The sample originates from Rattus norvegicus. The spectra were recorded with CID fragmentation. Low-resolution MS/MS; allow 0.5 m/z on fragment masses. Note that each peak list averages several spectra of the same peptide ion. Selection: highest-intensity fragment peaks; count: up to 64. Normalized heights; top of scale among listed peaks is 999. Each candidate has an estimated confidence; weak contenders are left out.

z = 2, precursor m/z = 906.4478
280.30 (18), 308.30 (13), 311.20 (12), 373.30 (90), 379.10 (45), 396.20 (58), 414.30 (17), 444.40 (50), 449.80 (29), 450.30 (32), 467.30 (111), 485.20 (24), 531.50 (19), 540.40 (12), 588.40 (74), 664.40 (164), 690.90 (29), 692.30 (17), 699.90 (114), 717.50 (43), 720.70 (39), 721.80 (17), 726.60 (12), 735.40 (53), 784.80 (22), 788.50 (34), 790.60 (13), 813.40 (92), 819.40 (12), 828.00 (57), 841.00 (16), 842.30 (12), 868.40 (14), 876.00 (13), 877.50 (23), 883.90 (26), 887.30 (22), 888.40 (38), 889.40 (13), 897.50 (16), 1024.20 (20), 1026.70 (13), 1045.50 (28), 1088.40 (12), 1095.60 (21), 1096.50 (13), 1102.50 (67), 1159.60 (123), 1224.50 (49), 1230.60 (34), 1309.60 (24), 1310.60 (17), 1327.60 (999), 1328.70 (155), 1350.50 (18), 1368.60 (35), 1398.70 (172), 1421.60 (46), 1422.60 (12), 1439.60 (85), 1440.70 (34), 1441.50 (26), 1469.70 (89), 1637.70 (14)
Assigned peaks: 1327.60: y14 | 1398.70: y15 | 664.40: y14^2 | 1328.70: y14 isotope | 1159.60: y12 | 699.90: y15^2 | 467.30: b6-H2O | 813.40: y18^2 | 373.30: y3 | 1469.70: y16 | 1439.60: b17 | 588.40: y6 | 1102.50: y11 | 396.20: b5-H2O | 735.40: y16^2 | 444.40: y4 | 1224.50: b14 | 1421.60: b17-H2O | 717.50: y7 | 1368.60: b16 | 788.50: y8 | 1230.60: y13 | 1440.70: b17 isotope | 690.90: y15-H2O^2 | 1045.50: y10 | 485.20: b6 | 1309.60: y14-H2O | 877.50: b11-H2O | 784.80: y17^2 | 1095.60: b13 | 1096.50: b13 isotope
Best hit: SVGVAAPAGGQEAEGSAPTR [0.99]
Chemical formula: C74H122N24O29
Calculated mass: 1810.8810 Da
Matched intensity: 82%
Backbone bonds with an ion: 14 of 19
Stretches of unproven order: S1-V2, Q11-E12, G15-S16, P18-R20